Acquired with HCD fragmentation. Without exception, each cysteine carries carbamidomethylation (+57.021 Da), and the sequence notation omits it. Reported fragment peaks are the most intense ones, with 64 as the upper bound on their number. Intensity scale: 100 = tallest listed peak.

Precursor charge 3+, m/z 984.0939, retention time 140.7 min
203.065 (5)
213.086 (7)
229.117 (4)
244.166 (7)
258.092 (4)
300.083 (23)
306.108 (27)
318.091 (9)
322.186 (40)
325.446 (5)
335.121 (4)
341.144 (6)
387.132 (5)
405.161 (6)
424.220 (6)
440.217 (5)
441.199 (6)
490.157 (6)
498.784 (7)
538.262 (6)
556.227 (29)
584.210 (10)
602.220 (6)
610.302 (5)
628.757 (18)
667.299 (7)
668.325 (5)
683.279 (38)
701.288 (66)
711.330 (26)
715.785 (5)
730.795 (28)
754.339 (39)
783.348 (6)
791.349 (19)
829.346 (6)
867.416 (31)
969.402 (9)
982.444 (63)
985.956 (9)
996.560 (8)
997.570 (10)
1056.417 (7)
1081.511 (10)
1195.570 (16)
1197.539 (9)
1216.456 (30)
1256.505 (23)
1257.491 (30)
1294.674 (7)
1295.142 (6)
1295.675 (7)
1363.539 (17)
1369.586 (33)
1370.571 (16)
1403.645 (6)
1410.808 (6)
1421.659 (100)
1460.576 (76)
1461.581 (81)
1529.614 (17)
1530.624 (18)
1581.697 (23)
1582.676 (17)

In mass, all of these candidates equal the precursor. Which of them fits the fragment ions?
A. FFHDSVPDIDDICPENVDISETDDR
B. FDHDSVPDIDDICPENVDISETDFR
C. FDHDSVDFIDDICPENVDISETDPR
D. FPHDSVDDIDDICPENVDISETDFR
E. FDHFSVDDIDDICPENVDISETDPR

B fits best. Looking at matched b and y ions, we get 0 for A, 18 for B, 2 for C, 16 for D and 0 for E.

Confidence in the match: secure
Peaks accounted for: int(DS) 203.065, int(PD) 213.086, int(DI) 229.117, int(CP) 258.092, y(2) 322.186, int(PEN) 341.144, int(CPE) 387.132, int(PDID) 441.199, y(4) 538.262, int(PDIDD) 556.227, b(5)-H2O 584.210, b(5) 602.220, b(11)²⁺ 628.757, y(5) 667.299, int(PENVDI) 668.325, b(6)-H2O 683.279, b(6) 701.288, y(12)²⁺ 711.330, y(6) 754.339, y(13)²⁺ 791.349, y(7) 867.416, y(8) 982.444, y(9) 1081.511, y(10) 1195.570, b(11) 1256.505, b(12) 1369.586, y(12)-H2O 1403.645, y(12) 1421.659, b(13) 1529.614, b(13) 13C 1530.624, y(13) 1581.697